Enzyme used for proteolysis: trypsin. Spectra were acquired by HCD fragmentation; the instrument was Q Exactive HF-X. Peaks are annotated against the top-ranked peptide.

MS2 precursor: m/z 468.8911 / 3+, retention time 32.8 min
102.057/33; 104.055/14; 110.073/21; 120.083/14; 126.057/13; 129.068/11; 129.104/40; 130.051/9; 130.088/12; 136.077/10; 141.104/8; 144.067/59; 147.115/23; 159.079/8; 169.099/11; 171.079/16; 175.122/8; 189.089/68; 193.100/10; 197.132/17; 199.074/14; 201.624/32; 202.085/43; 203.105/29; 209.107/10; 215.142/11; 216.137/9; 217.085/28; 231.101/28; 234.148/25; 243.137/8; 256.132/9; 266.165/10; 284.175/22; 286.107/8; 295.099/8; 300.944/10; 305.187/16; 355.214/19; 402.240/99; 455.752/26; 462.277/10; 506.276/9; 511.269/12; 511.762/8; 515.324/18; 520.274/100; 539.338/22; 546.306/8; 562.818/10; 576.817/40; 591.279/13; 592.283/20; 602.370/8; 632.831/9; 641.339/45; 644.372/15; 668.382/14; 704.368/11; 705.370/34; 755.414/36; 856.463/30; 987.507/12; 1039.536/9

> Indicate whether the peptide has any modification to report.
Yes, the peptide is modified: oxidation on M5.

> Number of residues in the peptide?
It has 13 residues.

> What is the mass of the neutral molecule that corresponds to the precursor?
Take the m/z, subtract 1.00728, multiply what remains by 3, and you get 1403.651 Da.

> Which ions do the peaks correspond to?
y1 +K 147.115
y2 +H 284.175
y3 +A 355.214
y5 +AL 539.338
y6 +E 668.382
y7 +S 755.414
y8 +T 856.463
b2 +DT 217.085
y1-18 129.104
y1-17 130.088
y2-18 266.165
b2-18 199.074
a2 189.089
imm. E 102.057
imm. M 104.055
imm. H 110.073

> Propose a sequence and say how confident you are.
{"DTANM[Oxidation]TSEALAHK": 0.99}

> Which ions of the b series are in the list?
b2.

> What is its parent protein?
M3 family oligoendopeptidase (KII88_02230, A0AB35FXK4, Leuconostoc gelidum), residues 553 to 565.

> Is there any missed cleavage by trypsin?
None were missed.